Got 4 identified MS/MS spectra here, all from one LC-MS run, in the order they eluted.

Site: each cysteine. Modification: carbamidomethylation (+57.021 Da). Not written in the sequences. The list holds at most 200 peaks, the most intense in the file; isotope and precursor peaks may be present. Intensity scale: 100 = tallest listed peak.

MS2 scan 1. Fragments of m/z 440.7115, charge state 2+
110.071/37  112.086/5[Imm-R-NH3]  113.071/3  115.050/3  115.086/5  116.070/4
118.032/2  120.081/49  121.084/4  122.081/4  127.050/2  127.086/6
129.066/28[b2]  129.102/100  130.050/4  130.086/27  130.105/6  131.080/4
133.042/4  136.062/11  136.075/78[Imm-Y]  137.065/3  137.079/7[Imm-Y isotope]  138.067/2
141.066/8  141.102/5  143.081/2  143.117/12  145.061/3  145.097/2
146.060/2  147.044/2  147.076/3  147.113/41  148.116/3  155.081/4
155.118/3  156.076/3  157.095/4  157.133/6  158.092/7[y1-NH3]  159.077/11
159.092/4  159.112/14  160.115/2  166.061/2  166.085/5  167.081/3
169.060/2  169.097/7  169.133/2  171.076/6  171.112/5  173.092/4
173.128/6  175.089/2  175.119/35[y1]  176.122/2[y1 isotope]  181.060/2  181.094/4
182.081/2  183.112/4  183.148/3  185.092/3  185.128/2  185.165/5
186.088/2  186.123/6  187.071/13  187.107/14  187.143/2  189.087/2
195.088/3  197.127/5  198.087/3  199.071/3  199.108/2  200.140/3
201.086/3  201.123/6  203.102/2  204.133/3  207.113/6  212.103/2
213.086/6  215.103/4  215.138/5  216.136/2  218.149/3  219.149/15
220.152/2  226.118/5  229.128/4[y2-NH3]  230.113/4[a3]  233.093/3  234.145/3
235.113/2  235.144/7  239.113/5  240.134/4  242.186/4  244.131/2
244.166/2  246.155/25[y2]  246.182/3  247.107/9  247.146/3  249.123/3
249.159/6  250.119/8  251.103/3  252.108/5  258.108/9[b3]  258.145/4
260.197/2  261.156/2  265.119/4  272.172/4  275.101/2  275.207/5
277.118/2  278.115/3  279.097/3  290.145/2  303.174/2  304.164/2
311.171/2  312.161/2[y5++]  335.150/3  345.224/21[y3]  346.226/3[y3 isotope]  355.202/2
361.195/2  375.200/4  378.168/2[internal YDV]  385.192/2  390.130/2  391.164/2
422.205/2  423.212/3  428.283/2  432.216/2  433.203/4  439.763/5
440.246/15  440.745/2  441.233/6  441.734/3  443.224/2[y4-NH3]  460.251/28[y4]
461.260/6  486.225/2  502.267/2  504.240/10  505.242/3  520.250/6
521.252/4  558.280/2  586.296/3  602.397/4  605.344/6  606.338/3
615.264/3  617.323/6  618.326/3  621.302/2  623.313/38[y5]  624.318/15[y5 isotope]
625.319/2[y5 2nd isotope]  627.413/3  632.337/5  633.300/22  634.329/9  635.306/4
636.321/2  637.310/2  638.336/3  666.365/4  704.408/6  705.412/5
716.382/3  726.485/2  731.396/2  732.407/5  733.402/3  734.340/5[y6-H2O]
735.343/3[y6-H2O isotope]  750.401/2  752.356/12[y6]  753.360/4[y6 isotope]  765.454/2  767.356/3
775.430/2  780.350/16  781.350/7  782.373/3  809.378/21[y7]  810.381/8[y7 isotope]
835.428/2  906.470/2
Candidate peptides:
1) AGEYDVAR (99%)
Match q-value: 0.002 | Stretches of unproven order: none

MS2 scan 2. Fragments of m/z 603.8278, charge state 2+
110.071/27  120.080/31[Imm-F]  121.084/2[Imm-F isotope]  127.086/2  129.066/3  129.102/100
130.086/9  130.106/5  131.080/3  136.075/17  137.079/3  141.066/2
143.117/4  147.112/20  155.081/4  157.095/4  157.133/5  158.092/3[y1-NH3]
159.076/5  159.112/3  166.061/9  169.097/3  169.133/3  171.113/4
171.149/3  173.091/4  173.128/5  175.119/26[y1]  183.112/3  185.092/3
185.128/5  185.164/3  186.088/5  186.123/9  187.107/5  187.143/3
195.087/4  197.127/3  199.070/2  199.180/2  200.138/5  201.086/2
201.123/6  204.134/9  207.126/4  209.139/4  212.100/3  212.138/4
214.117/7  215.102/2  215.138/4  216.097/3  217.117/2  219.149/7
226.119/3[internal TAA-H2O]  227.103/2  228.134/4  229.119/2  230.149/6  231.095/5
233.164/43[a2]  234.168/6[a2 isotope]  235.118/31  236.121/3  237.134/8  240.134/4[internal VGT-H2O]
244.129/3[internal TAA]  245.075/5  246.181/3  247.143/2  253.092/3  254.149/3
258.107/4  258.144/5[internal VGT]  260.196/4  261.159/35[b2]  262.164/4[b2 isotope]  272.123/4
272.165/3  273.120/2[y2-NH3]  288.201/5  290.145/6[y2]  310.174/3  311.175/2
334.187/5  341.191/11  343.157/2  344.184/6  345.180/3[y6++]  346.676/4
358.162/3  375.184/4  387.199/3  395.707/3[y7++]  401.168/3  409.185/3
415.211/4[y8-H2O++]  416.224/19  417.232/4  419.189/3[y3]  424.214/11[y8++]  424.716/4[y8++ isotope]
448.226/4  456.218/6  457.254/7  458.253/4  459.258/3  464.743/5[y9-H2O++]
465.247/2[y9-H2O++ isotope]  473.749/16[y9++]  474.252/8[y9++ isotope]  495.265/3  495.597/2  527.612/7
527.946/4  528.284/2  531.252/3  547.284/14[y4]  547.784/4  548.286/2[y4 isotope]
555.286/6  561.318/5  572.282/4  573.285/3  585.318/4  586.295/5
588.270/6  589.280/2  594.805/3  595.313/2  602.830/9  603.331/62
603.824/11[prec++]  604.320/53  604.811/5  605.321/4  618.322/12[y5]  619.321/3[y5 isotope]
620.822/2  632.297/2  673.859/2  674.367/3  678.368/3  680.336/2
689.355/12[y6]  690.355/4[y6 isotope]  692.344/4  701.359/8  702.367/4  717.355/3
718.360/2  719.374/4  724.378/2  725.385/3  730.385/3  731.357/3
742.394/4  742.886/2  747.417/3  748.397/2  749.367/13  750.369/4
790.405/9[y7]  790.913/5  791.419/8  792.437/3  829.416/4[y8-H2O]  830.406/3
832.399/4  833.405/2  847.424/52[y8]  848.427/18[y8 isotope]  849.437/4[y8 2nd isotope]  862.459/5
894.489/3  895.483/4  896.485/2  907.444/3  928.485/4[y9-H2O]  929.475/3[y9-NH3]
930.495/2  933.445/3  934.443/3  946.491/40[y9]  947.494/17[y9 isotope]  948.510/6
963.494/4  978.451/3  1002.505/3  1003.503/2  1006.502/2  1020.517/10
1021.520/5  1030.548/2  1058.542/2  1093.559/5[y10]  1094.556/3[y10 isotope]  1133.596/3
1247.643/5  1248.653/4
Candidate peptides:
1) LFVGTAAKEDR (99%)
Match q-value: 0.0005 | Stretches of unproven order: none
Probably mixed in: TKPHVNIGTIGHVDHGK/3 at m/z 604.00, with y1 147.112, y2 204.134, b2 230.149, y3 341.191, y4 456.218, y5 555.286, y6 692.344, y7 749.367, y9 963.494, y10 1020.517, y11 1133.596, y12 1247.643

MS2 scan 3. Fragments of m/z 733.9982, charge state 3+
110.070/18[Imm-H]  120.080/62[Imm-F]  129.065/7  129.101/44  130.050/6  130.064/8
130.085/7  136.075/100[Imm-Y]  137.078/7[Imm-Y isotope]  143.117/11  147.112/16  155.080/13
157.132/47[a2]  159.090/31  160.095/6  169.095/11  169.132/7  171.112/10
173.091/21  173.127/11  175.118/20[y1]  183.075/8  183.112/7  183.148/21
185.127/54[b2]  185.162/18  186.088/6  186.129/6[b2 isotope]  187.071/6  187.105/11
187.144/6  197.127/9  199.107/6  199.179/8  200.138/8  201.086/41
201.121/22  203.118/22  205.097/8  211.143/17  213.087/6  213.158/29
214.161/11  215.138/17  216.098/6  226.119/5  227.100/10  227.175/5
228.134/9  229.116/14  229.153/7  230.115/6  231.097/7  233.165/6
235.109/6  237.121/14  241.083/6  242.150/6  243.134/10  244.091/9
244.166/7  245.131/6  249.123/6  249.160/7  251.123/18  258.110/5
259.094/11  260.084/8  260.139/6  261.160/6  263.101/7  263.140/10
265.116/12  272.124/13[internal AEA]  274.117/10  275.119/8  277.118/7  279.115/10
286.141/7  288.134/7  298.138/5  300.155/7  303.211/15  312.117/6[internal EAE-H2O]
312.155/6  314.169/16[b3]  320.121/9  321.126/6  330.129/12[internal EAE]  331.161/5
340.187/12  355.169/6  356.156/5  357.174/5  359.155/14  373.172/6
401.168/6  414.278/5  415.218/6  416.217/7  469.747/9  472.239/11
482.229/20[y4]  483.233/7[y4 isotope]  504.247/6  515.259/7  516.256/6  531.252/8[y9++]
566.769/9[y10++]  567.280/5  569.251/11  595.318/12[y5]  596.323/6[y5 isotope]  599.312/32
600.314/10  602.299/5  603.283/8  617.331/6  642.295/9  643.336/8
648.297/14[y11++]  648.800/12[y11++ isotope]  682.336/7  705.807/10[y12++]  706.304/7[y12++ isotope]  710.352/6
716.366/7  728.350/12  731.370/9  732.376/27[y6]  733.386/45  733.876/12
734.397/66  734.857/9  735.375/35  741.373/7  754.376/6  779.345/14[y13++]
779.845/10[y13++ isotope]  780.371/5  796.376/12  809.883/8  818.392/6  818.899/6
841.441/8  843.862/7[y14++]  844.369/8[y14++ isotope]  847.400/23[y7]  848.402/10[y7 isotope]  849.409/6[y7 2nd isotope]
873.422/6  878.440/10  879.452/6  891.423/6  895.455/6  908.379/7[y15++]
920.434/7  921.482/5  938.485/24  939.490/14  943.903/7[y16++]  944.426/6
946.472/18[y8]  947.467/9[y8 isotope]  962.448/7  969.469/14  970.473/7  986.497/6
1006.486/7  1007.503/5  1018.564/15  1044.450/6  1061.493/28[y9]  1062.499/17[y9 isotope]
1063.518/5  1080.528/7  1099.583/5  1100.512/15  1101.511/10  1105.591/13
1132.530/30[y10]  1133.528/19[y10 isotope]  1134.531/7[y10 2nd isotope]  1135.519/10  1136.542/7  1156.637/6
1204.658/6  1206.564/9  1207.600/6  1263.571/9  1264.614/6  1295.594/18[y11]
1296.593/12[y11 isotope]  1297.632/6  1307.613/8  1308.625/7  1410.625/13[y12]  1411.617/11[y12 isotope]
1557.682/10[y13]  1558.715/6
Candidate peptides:
1) IAEAEEFDYADVDHLGSYR (99%)
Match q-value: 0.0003 | Stretches of unproven order: I1-A2, G16-Y18
Probably mixed in: GQYGHVVIDMYPLEPGSNPK/3 at m/z 734.36, with y1 147.112, b2 186.088, y2 244.166, y6 599.312, b6 642.295, y7 728.350, y8 841.441, y9 938.485, b9 969.469, b10 1100.512, b11 1263.571

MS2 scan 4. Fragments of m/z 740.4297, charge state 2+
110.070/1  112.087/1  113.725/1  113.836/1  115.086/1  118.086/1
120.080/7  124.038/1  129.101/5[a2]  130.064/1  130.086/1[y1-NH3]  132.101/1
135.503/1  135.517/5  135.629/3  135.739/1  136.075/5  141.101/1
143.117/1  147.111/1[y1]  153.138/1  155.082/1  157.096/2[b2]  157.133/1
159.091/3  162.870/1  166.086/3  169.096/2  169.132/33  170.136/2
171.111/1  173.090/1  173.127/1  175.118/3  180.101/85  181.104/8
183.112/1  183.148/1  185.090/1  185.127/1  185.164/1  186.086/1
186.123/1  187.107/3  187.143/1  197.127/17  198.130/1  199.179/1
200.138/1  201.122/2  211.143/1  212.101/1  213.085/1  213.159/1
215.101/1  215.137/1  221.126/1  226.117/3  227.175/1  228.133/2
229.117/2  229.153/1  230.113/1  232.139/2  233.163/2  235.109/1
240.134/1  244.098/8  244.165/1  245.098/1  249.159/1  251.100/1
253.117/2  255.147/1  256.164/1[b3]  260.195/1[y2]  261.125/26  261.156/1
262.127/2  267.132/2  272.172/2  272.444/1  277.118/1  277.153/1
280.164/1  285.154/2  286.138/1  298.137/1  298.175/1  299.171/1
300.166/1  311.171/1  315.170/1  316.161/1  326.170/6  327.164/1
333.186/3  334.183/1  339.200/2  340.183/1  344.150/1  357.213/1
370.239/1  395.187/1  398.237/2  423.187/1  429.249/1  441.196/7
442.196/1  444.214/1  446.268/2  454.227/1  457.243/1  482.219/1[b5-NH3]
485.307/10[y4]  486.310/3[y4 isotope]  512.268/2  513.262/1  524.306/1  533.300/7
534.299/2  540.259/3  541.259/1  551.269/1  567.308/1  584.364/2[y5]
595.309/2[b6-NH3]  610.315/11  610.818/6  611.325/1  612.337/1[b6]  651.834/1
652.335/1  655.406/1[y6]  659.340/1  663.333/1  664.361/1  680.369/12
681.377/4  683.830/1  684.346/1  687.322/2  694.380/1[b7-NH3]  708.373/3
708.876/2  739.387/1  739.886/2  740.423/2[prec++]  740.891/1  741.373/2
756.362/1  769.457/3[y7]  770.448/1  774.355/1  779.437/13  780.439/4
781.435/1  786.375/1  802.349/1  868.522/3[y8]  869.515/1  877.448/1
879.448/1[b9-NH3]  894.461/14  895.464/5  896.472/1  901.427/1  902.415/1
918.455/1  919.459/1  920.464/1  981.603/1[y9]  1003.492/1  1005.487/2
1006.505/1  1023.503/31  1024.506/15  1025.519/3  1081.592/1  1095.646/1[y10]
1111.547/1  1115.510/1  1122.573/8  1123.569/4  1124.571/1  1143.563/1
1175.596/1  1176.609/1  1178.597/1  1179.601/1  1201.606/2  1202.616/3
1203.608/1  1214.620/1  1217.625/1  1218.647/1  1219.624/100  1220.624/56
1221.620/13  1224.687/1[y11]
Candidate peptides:
1) VGVENLVNAVPQLK (90%)
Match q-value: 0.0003 | Stretches of unproven order: V1-G2, P11-Q12
Probably mixed in: AVGAVNGPIAQAILGK/2 at m/z 739.94, with b2 171.111, b3 228.133, b4 299.171, b5 398.237, b9 779.437

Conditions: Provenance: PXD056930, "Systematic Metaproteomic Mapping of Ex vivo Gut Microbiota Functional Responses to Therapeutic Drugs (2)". Conditions of this sample: organism: human gut metagenome; material: feces (ex vivo cultured gut microbiota). Enzymatic digestion was performed using trypsin. Instrument: Orbitrap Exploris 480; fragmentation: HCD.